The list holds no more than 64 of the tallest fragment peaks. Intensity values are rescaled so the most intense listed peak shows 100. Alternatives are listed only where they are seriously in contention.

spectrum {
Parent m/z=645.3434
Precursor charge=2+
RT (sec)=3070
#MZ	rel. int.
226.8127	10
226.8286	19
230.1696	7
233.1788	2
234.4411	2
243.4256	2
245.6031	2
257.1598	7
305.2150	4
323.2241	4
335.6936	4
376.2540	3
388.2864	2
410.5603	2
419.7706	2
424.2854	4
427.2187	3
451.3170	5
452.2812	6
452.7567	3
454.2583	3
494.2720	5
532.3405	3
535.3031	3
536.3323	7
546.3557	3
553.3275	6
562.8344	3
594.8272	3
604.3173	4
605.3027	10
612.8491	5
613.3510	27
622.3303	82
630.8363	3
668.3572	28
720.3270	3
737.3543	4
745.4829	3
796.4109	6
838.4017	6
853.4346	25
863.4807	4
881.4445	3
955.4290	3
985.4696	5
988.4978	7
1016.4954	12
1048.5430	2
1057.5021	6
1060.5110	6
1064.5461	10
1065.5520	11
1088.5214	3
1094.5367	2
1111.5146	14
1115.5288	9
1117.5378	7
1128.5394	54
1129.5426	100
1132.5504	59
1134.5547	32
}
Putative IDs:
* [TMTpro]-FTDQGYVR, very strong
Mods: a TMTpro tag on the N-terminus
Elemental formula: C52[13C]7H89N13[15N]2O17
Mass error: -1.1 ppm
Intensity explained: 32%
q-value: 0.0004
Source protein: histidine kinase (Bd0584, Q6MQ95)
Protein positions: 429-436
Taxon: Bdellovibrio bacteriovorus
Order not shown by the fragments: V7-R8
Peak identities: 622.3303 is y5; 668.3572 is b3; 853.4346 is b5; 1016.4954 is b6; 605.3027 is y5-NH3; 257.1598 is y2-NH3; 988.4978 is a6; 838.4017 is y7; 796.4109 is b4; 452.2812 is b1; 553.3275 is b2; 494.2720 is y4; 305.2150 is intact tag; 424.2854 is a1; 737.3543 is y6; 720.3270 is y6-NH3

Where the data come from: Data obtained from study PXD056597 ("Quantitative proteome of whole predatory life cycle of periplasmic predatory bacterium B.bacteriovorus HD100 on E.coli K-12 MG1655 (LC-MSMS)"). The biological material was derived from Bdellovibrio bacteriovorus HD100. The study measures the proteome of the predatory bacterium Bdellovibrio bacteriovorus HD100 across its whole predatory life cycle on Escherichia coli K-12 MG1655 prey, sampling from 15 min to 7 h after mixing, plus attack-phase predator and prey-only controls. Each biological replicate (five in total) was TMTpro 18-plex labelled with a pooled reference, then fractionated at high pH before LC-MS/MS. Sample details: strain: HD100 and K-12 MG1655; material: cell pellet; genotype: wild type; medium: Ca/HEPES buffer. Digestion protease: trypsin. Source instrument: Orbitrap Fusion Lumos.